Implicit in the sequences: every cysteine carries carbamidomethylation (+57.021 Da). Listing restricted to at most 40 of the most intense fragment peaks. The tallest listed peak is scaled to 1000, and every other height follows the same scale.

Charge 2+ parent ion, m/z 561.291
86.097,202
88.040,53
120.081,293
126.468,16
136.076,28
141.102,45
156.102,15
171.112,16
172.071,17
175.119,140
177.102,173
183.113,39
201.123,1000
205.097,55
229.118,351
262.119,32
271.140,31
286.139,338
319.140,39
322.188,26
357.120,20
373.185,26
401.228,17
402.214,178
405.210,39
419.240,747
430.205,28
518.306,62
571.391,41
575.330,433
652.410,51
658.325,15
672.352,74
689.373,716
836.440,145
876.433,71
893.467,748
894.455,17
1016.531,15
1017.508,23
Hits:
  DLGFNGVPFR [secure, 99%]
PTMs: none | Theoretical neutral mass: 1120.5665 Da | Cleavages seen: 8 of 9 | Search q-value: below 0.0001 | Protein: FACT complex subunit (SMACR_03231, A0A8S8ZZT4) | Taxon: Sordaria macrospora | Residues the ladder does not order: D1-L2
Labelled peaks: 201.123 -> a2 | 893.467 -> y8 | 419.240 -> y3 | 689.373 -> y6 | 575.330 -> y5 | 229.118 -> b2 | 286.139 -> b3 | 120.081 -> immonium F | 86.097 -> immonium L/I | 402.214 -> y3-17 | 177.102 -> int GF-28 | 836.440 -> y7 | 175.119 -> y1 | 672.352 -> y6-17 | 876.433 -> y8-17 | 518.306 -> y4 | 205.097 -> int GF | 88.040 -> a1 | 319.140 -> int GFN | 262.119 -> int FN | 271.140 -> int NGV | 322.188 -> y2 | 172.071 -> int NG | 401.228 -> y3-18 | 171.112 -> int LG

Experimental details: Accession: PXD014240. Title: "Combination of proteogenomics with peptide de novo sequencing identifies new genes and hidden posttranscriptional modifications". Source organism: Sordaria macrospora. Sample conditions: strain: R19027 (wild type); genotype: wild type; genome: PRJNA391581; material: mycelium; time: 7 days; medium: BMM liquid medium; method: trypsin digestion, pH 8. For digestion, trypsin was used.